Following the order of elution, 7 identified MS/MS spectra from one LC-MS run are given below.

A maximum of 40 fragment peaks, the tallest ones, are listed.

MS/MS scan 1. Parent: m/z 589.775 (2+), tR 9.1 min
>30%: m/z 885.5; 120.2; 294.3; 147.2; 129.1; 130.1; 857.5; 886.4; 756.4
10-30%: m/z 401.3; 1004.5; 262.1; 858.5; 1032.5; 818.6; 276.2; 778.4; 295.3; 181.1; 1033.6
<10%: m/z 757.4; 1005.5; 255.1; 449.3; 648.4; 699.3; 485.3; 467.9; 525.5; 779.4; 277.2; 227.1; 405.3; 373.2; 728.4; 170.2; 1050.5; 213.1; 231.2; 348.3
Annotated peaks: y1 +K (147.2), y2 +F (294.3), y7 (778.4), y8 2+ +R (467.9), y9 2+ +D (525.5), b3 +(ac)-SDR (401.3), b6 +PSN (699.3), b7 +G (756.4), b8 +E (885.5), b9 +F (1032.5), y1-H2O (129.1), y2-H2O (276.2), y3-H2O (405.3), b2-H2O (227.1), a3 (373.2), a7 (728.4), a9 (1004.5), F immonium (120.2), b7 M+1 (757.4), y7 M+1 (779.4), b8 M+1 (886.4), b9 M+1 (1033.6)
Peptide: (ac)-SDRPSNGEFK
Estimated probability: 99%
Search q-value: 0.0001

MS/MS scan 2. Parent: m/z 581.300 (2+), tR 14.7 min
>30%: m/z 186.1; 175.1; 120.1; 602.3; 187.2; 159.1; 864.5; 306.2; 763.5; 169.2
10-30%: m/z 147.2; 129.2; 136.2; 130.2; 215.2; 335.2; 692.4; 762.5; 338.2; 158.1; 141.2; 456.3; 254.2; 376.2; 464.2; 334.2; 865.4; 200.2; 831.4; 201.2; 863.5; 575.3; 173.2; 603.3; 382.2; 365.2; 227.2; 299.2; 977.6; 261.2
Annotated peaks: y1 +K (147.2), y3 +GM (335.2), y4 +E (464.2), y7 +AVQ (762.5), y8 +T (863.5), b2 +AN (186.1), b3 +L (299.2), y1-H2O (129.2), y2-NH3 (261.2), y5-NH3 (575.3), b2-NH3 (169.2), b4-H2O (382.2), a2 (158.1)
Peptide: ANLTAVQEGMK
Estimated probability: 99%
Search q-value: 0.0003

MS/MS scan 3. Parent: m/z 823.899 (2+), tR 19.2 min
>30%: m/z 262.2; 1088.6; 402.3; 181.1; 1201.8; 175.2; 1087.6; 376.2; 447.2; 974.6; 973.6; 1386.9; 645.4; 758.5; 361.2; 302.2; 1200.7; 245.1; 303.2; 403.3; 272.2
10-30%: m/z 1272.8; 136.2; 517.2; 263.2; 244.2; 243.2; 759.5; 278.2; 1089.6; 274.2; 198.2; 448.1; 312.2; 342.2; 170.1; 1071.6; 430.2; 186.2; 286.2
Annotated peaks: y1 +R (175.2), y3 +VQ (402.3), y4 +D (517.2), y5 +Q (645.4), y6 +L (758.5), y8 +SQ (973.6), y9 +N (1087.6), y10 +L (1200.7), b2 +NM(ox) (262.2), b3 +N (376.2), b4 +A (447.2), y2-NH3 (286.2), b2-H2O (244.2), b2-NH3 (245.1), b4-NH3 (430.2)
Peptide: NM(ox)NALNSQLQDVQR
Estimated probability: 99%
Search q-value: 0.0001

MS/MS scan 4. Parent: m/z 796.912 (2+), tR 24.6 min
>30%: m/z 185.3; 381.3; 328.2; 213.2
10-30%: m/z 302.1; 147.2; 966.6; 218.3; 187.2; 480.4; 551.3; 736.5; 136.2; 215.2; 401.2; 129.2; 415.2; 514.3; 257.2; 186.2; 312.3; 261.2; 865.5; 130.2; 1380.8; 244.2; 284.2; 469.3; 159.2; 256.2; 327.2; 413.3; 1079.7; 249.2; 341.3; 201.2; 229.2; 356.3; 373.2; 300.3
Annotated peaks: y1 +K (147.2), y2 +A (218.3), y3 +Y (381.3), y4 +V (480.4), y5 +A (551.3), y7 +GQ (736.5), y8 +E (865.5), y9 +T (966.6), y10 +L (1079.7), y13 +DAD (1380.8), b2 +IV (213.2), b3 +D (328.2), b5 +AD (514.3), y1-H2O (129.2), y2-NH3 (201.2), a2 (185.3), a3 (300.3), Y immonium (136.2)
Peptide: IVDADLTEGQAVYAK
Estimated probability: 99%
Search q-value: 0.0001

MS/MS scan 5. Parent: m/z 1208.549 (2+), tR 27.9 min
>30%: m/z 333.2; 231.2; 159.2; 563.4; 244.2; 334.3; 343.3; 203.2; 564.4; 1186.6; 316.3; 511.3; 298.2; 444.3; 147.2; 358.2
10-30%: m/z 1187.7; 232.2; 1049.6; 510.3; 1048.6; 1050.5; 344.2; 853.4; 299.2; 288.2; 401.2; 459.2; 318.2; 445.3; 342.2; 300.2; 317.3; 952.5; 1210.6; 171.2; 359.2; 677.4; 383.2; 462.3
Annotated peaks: y1 +K (147.2), y2 +W (333.2), y3 +E (462.3), y4 +T (563.4), y8 (1048.6), b2 +TE (231.2), b3 +S (318.2), y3-H2O (444.3), b4-H2O (401.2), a2 (203.2), W immonium (159.2)
Peptide: TESTQNDLNEVHNEEITEWK
Estimated probability: 90%
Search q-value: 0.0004

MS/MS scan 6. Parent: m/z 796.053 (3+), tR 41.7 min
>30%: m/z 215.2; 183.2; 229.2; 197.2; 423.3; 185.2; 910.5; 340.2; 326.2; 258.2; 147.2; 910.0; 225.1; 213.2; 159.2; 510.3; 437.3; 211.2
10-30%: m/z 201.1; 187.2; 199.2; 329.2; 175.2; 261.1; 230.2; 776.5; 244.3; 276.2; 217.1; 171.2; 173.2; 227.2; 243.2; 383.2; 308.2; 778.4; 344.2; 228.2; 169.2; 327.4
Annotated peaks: y1 +K (147.2), y2 +E (276.2), y3 +F (423.3), y4 +S (510.3), y15 2+ (910.0), b2 +EI (243.2), b2-H2O (225.1), b3-H2O (340.2), b4-H2O (437.3), a2 (215.2)
Peptide: EIDPLPPIDHSEIQYESFEK
Estimated probability: 90%
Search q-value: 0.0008

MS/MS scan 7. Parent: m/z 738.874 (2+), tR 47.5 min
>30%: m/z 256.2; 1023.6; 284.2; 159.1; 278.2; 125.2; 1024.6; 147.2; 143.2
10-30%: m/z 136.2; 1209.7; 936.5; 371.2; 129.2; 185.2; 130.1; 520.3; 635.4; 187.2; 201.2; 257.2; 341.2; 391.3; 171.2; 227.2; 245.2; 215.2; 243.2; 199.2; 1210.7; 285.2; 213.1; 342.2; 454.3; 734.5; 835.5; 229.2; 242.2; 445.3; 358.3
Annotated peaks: y1 +K (147.2), y2 +M (278.2), y3 +I (391.3), y4 +E (520.3), y5 +D (635.4), y6 +V (734.5), y7 +T (835.5), y8 +T (936.5), y9 +S (1023.6), y10 +W (1209.7), b2 +GL (171.2), b4 +PW (454.3), y1-H2O (129.2), a2 (143.2), W immonium (159.1), y9 M+1 (1024.6), y10 M+1 (1210.7)
Peptide: GLPWSTTVDEIMK
Estimated probability: 99%
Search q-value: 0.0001

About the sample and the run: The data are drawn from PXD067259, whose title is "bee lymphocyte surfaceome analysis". The sample under study is from Apis mellifera. Hemolymph hemocytes pelleted, washed with EDTA-DPBS or EDTA-ABC, cell-surface shaving with trypsin 1 h at 37°C, supernatant further digested 16 h, Omix tip cleanup; nano LC (uPAC column) on Orbitrap Exploris 240, 60 min DDA shotgun. Sample conditions: material: hemocytes; extract: cell-surface tryptic shaving peptides. Digestion was done with trypsin. The peptide ions were fragmented by HCD; the mass spectrometer was Orbitrap Exploris 240. Fragment m/z values are accurate only to about 0.5.